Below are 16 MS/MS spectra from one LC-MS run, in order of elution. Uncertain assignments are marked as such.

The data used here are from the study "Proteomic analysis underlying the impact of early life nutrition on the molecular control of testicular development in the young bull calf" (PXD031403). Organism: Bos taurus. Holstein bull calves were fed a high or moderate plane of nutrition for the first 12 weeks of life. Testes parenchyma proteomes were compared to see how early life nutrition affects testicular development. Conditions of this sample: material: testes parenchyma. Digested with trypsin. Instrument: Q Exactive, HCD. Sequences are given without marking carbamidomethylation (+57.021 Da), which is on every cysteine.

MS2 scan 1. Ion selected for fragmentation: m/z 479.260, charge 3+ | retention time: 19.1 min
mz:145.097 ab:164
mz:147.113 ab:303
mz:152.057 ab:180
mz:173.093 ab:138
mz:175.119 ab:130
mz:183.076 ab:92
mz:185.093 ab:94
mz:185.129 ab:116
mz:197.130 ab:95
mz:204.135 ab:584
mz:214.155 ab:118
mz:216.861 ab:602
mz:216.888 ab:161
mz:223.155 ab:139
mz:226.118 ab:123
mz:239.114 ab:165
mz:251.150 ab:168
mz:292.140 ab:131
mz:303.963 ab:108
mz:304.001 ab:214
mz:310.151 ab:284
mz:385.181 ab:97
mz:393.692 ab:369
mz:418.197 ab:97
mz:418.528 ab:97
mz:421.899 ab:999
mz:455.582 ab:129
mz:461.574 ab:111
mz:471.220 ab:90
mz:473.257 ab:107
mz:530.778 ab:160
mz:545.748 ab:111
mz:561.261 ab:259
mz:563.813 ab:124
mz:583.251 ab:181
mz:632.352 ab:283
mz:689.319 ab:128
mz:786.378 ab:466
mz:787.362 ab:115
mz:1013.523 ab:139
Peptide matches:
#1 ATHIKVPQNQN(+0.98)GK	0.95
Bond coverage: 9 of 12 | Organism: Bos taurus
Peaks accounted for: {"y1": 147.113, "y2": 204.135, "y5": 561.261, "y6": 689.319, "y7": 786.378, "y7++": 393.692, "y9": 1013.523, "y10++": 563.813, "y11++": 632.352, "y11+++": 421.899, "y12+++": 455.582, "b2": 173.093, "b3": 310.151, "y7-NH3++": 385.181, "b3-H2O": 292.140, "a2": 145.097, "p-H2O+++": 473.257, "int(VP)": 197.130, "int(HI-CO)": 223.155, "int(PQ)": 226.118, "int(TH)": 239.114, "int(HI)": 251.150, "int(PQNQN(+0.98))": 583.251}

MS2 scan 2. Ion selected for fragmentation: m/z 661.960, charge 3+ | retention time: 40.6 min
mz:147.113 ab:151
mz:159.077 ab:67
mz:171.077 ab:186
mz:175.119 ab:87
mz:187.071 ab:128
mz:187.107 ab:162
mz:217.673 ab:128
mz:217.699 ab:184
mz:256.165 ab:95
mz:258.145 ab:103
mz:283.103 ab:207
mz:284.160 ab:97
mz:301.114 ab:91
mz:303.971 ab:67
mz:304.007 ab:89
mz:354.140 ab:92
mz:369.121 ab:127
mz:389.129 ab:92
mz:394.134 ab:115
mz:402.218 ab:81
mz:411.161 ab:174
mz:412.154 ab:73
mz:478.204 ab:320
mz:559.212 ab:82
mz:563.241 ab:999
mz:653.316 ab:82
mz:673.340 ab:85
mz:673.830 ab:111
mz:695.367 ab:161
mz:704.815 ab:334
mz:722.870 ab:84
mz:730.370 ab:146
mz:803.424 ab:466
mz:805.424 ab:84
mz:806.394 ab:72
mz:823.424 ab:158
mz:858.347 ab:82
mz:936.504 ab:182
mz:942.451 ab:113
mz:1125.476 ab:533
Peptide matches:
#1 EGNAGFP(+15.99)GIP(+15.99)GPP(+15.99)GHSCER	0.40
Peaks accounted for: {"y1": 175.119, "y7": 858.347, "y8++": 478.204, "y10": 1125.476, "y10++": 563.241, "y13++": 704.815, "b2": 187.071, "b3": 301.114, "b3-H2O": 283.103, "b4-H2O": 354.140, "b5-H2O": 411.161, "b6-NH3": 559.212, "a2": 159.077, "int(P(+15.99)G)": 171.077, "int(P(+15.99)GI)": 284.160}

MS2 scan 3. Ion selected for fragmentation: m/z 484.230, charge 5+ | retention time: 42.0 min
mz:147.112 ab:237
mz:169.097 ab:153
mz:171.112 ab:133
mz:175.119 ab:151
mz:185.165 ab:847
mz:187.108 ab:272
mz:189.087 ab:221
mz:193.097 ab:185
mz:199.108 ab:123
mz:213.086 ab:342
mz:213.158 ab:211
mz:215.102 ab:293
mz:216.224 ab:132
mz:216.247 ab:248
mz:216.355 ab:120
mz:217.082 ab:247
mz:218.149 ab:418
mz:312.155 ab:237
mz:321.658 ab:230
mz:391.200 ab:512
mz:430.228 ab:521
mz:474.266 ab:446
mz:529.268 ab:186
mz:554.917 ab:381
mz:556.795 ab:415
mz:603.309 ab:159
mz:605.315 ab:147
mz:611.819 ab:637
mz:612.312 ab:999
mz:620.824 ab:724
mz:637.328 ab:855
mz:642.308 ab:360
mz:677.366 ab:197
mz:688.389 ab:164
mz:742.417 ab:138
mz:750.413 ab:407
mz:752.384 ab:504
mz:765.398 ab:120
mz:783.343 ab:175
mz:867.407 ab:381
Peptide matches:
#1 PTDSKPEDWDKPEHIPDPDAK	0.90
Bond coverage: 6 of 20 | Organism: Bos taurus
Peaks accounted for: {"y1": 147.112, "y2": 218.149, "y4": 430.228, "y6": 642.308, "y6++": 321.658, "b2": 199.108, "b14+++": 554.917, "a2": 171.112}

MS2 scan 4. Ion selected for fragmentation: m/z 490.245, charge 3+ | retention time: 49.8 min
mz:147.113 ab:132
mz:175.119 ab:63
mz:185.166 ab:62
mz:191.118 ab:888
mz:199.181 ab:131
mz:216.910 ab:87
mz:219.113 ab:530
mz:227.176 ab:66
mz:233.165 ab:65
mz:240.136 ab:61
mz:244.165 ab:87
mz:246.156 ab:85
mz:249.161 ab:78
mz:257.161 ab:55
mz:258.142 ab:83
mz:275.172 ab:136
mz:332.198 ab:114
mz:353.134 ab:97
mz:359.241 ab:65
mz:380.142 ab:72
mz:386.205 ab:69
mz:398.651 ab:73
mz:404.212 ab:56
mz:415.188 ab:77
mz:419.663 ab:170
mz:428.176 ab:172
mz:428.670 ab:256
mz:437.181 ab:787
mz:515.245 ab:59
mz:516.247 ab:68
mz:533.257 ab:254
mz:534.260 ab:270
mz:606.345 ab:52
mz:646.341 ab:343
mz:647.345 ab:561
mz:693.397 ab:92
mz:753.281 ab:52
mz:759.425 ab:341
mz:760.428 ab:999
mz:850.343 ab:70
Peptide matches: unassigned

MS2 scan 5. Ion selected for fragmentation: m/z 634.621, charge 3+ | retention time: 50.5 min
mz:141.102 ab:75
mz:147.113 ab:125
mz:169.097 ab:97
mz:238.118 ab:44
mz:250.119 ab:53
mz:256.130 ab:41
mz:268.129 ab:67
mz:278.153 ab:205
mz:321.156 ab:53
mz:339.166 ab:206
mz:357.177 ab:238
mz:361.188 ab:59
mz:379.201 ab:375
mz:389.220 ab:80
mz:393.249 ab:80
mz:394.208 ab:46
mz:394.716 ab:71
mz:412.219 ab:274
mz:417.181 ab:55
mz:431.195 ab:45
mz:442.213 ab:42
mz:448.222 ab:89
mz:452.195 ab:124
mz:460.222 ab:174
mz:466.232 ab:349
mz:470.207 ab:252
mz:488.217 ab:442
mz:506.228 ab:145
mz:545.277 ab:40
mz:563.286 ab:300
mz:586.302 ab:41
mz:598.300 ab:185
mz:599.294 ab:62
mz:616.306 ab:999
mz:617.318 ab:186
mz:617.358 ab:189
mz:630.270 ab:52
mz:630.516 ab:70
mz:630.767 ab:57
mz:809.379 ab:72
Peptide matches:
#1 SHHPSDMTSLDQYVER	0.60
Peaks accounted for: {"y6": 809.379, "y5-NH3++": 339.166}

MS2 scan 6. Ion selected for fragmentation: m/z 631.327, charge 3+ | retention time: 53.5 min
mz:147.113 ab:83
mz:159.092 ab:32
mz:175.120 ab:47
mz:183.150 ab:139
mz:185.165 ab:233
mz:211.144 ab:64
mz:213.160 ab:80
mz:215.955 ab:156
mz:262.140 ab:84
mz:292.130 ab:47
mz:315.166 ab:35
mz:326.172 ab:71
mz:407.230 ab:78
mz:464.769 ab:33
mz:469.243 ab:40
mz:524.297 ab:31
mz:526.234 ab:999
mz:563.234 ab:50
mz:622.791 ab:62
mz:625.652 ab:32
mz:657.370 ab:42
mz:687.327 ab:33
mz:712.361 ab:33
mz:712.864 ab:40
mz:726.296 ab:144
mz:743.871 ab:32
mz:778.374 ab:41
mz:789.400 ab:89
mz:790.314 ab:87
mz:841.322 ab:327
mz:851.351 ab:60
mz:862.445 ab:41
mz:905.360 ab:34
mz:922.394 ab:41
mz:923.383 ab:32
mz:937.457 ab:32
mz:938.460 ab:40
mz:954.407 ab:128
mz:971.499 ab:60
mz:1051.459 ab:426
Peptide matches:
#1 KGEPGPPDAN(+0.98)GTLHLPYK	0.65
Peaks accounted for: {"y1": 147.113, "y3": 407.230, "y5": 657.370, "y8++": 464.769, "y13++": 712.361, "y15++": 789.400, "b3": 315.166, "b5": 469.243, "b8": 778.374, "p-NH3+++": 625.652, "y13++ isotope": 712.864}

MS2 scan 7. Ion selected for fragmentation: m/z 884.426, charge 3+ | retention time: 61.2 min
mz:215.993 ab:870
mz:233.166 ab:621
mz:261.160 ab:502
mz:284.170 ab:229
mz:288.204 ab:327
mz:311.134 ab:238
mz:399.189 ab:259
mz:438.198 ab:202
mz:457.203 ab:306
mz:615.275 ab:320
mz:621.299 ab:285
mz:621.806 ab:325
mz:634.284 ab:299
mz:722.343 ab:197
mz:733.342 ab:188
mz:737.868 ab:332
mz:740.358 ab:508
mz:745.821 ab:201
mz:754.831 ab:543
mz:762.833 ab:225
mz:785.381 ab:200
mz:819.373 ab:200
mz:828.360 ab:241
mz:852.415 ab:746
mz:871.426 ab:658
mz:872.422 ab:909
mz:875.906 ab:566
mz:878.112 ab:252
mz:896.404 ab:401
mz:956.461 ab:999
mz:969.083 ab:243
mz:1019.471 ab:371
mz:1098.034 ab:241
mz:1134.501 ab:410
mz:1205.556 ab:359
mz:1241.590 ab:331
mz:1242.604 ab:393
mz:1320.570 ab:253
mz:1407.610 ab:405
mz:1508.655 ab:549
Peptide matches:
#1 DGVGQP(+15.99)GLP(+15.99)GPP(+15.99)GPP(+15.99)GP(+15.99)VVYVSEQDR	0.15
#2 DGVGQP(+15.99)GLP(+15.99)GPP(+15.99)GP(+15.99)P(+15.99)GPVVYVSEQDR	0.15
Localization is not certain.
Peaks accounted for, taking the likeliest candidate: {"y5": 634.284, "y6": 733.342, "y7": 896.404, "y13++": 737.868, "y16++": 871.426, "y18++": 956.461, "y21++": 1098.034, "b5": 457.203, "b8": 740.358, "b4-H2O": 311.134, "b8-H2O": 722.343, "int(P(+15.99)GPP(+15.99)G)": 438.198}

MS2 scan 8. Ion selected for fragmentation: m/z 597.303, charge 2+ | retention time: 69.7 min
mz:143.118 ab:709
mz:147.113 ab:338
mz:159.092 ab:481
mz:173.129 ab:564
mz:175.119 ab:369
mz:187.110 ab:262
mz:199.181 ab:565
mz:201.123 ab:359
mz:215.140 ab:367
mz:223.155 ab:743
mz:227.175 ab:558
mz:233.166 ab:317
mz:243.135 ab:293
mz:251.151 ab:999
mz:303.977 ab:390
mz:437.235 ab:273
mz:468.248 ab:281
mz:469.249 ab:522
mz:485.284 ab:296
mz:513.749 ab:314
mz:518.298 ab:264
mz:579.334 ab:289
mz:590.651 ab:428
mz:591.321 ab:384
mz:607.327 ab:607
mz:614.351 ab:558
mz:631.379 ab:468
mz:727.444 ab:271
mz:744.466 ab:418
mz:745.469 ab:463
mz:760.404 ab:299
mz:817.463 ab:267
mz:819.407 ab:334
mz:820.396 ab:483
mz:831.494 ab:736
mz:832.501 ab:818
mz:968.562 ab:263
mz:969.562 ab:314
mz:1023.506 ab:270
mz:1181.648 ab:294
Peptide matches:
#1 GIWIHPEIDN	0.35
Peaks accounted for: {"y8": 1023.506, "b5": 607.327, "y7-H2O": 819.407, "y7-NH3": 820.396, "a2": 143.118, "immonium W": 159.092}

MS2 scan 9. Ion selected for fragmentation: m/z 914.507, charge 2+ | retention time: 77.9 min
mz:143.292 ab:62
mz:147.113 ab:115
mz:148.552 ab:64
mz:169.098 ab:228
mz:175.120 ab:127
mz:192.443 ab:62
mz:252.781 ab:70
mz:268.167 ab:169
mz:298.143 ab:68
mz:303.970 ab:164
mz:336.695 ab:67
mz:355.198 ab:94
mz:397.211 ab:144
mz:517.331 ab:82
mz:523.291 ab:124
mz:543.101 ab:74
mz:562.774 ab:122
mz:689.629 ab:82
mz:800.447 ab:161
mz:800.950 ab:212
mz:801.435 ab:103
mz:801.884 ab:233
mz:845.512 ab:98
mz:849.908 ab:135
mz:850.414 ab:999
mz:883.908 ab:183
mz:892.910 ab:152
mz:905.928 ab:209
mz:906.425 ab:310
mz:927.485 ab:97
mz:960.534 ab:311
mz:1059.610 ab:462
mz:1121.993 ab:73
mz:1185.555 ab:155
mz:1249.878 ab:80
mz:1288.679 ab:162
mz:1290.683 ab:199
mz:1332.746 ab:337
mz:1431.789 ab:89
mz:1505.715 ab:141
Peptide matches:
#1 VEPAVSSVVN(+0.98)SIQVLASK	0.85
Bond coverage: 8 of 17 | Organism: Bos taurus
Peaks accounted for: {"y1": 147.113, "y5": 517.331, "y8": 845.512, "y9": 960.534, "y10": 1059.610, "y13": 1332.746, "y14": 1431.789, "y16++": 800.447, "b4": 397.211, "int(PAV)": 268.167, "int(PAVS)": 355.198, "y16++ isotope": 800.950}

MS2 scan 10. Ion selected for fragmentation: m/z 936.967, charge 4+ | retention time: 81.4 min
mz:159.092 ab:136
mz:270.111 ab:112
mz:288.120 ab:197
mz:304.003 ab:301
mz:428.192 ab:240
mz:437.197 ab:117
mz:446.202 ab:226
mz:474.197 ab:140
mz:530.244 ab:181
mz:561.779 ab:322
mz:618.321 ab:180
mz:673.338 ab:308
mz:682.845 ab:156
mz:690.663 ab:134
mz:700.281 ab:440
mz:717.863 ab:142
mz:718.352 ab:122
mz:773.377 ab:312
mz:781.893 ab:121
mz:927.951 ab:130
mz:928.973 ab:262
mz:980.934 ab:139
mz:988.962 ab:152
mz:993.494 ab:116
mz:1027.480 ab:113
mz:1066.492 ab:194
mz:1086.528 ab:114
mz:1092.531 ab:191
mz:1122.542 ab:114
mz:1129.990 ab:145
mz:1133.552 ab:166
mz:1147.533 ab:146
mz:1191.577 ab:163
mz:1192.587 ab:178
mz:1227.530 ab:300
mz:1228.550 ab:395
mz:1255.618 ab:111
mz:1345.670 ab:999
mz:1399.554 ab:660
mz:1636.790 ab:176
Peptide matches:
#1 KLHDEEIQELQAQIQEQHVQIDM(+15.99)DVSKPDLTA	0.60
#2 KLHDEEIQELQAQIQEQHVQIDMDVSKP(+15.99)DLTA	0.30
Localization is not certain.
Organism: Bos taurus
Peaks accounted for, taking the likeliest candidate: {"y10": 1092.531, "y18+++": 690.663, "y21++": 1191.577, "y22++": 1255.618, "b8": 993.494, "b9": 1122.542, "b9++": 561.779, "b10++": 618.321, "b12++": 717.863, "b13++": 781.893, "y20-NH3++": 1147.533, "b11-H2O": 1345.670, "b11-H2O++": 673.338, "b13-NH3++": 773.377}

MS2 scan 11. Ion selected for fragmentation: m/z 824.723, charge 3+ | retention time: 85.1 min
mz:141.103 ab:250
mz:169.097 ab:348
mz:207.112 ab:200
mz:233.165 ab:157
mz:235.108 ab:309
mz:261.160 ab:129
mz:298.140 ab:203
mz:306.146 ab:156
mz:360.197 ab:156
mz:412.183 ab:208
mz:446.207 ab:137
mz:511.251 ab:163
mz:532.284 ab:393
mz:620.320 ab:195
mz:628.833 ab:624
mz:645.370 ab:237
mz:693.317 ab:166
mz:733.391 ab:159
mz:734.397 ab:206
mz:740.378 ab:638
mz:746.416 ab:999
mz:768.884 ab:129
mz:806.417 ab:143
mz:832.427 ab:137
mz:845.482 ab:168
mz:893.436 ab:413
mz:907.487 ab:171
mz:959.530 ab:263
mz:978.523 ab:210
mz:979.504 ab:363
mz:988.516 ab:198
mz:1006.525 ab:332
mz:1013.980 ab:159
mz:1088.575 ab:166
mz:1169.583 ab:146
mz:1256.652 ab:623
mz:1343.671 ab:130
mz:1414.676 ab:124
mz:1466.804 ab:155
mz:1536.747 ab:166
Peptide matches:
#1 PAYNPYTEPSMEIFSYHQGLK	0.90
Bond coverage: 5 of 20 | Organism: Bos taurus
Peaks accounted for: {"y7": 832.427, "y8": 979.504, "y13": 1536.747, "y13++": 768.884, "y17++": 1013.980, "b2": 169.097, "b4": 446.207, "a2": 141.103}

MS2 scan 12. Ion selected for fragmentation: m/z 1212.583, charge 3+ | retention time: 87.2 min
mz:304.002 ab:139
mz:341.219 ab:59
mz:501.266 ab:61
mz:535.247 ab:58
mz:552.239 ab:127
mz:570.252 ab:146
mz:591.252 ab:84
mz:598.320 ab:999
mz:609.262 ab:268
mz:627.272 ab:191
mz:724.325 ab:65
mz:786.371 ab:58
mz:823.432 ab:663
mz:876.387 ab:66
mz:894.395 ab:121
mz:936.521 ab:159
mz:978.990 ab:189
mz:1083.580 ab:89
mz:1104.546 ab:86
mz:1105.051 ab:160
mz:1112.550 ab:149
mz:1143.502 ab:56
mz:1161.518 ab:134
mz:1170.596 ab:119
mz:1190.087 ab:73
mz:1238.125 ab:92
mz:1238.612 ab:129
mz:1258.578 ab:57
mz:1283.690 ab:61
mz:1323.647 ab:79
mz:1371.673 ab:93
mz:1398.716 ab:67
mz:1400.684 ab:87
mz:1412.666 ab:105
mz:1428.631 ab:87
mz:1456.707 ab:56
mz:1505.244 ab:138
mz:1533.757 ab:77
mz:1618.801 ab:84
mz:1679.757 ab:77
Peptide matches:
#1 TGDAGPAGPP(+15.99)GPP(+15.99)GPPGPP(+15.99)GPPSGGYDLSFLPQPPQEK	0.20
#2 TGDAGPAGPP(+15.99)GPP(+15.99)GPP(+15.99)GPPGPPSGGYDLSFLPQPPQEK	0.15
Localization is not certain.
Peaks accounted for, taking the likeliest candidate: {"y4": 501.266, "y5": 598.320, "y7": 823.432, "y8": 936.521, "y9": 1083.580, "y10": 1170.596, "y11": 1283.690, "y12": 1398.716, "y14": 1618.801, "y18++": 978.990, "y21++": 1112.550, "y24++": 1238.125, "y27++": 1371.673, "y29++": 1456.707, "y30++": 1505.244, "y31++": 1533.757, "b7": 570.252, "b8": 627.272, "b9": 724.325, "b11": 894.395, "b14": 1161.518, "b15": 1258.578, "b17": 1412.666, "b20": 1679.757, "b7-H2O": 552.239, "b8-H2O": 609.262, "b11-H2O": 876.387, "b14-H2O": 1143.502}

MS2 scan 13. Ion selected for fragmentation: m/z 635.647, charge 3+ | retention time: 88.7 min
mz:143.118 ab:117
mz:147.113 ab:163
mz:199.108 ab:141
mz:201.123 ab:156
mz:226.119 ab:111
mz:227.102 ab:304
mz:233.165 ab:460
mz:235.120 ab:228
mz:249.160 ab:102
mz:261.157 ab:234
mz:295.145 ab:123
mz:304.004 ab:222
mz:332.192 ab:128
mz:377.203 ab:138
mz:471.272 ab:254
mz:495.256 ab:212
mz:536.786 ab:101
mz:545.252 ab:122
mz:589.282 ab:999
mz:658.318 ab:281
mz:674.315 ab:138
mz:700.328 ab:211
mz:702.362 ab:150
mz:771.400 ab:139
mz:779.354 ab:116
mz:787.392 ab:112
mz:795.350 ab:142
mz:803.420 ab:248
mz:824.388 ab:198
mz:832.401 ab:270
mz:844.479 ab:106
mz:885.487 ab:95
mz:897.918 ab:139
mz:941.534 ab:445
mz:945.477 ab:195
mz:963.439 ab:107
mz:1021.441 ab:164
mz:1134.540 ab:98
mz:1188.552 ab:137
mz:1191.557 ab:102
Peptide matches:
#1 HPYFYAP(+15.99)ELLYYANK	0.70
Peaks accounted for: {"y1": 147.113, "y2": 261.157, "y3": 332.192, "y4": 495.256, "y5": 658.318, "y6": 771.400, "b2": 235.120, "b4": 545.252, "b6": 779.354, "b8": 1021.441, "b9": 1134.540}

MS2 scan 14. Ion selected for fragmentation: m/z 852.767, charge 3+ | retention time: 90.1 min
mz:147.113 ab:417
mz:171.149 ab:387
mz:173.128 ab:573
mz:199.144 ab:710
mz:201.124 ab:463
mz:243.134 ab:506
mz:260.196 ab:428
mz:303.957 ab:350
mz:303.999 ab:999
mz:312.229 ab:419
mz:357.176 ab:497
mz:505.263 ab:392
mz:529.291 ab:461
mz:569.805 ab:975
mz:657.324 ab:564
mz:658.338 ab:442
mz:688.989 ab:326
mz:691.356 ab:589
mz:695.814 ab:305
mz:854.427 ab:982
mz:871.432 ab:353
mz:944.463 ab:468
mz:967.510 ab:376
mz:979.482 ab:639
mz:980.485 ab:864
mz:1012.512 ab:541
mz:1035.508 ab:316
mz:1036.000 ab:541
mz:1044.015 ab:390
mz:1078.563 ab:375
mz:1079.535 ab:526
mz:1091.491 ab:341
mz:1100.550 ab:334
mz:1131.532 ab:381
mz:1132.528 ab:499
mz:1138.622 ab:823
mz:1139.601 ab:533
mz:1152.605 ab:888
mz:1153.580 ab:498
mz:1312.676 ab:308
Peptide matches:
#1 IGGEIQAPDLDISSPGINVEGPDIK + a sodium ion in place of a proton (+21.982 Da) (site open)	0.40
Peaks accounted for: {"y1": 147.113, "y2": 260.196, "y5": 529.291, "y6": 658.338, "y11": 1138.622, "y11++": 569.805, "y13": 1312.676, "y18++": 944.463, "y20++": 1044.015, "y21++": 1100.550, "b4": 357.176, "b11": 1131.532, "y8-NH3": 854.427, "y9-NH3": 967.510, "y20-NH3++": 1035.508, "b11 isotope": 1132.528}

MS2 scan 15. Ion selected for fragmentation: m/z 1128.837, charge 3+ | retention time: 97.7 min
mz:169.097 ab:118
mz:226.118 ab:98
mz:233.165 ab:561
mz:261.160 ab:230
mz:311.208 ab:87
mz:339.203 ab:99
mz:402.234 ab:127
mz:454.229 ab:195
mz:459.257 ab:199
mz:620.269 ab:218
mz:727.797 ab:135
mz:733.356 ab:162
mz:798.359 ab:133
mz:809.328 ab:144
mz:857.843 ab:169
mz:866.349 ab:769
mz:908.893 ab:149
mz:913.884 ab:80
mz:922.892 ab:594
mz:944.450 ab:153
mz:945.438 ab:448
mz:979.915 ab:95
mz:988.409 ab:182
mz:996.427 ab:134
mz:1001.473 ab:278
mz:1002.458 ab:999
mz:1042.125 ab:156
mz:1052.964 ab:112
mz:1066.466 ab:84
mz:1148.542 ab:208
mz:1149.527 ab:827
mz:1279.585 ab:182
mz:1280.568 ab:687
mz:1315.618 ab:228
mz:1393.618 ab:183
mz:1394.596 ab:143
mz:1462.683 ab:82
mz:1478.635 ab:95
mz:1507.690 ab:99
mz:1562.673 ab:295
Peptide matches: none found

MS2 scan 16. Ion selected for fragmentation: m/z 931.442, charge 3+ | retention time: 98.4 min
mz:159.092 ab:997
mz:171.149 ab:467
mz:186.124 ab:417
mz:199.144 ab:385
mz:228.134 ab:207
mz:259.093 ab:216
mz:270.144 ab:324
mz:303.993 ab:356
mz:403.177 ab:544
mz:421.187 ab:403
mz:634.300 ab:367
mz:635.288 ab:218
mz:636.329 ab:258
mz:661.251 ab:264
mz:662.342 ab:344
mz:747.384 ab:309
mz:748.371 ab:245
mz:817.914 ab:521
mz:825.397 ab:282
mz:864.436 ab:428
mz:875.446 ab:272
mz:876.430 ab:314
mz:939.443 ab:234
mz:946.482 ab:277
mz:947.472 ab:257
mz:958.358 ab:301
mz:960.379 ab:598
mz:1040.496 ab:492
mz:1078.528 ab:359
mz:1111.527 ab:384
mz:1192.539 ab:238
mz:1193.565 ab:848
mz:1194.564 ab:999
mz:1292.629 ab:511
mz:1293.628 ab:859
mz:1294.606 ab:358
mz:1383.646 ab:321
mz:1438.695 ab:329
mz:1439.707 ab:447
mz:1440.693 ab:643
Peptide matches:
#1 SSILLDVKPWDDETDMAQLEACVR isolated at M+1	0.20
#2 SSILLDVKPWDDETDMAQ(+0.98)LEACVR	0.05
Deamidation and a 13C precursor both add about 1 Da.
Peaks accounted for, taking the likeliest candidate: {"y5": 634.300, "y6": 747.384, "y7": 875.446, "y8": 946.482, "y10": 1192.539, "b3-H2O": 270.144, "immonium W": 159.092}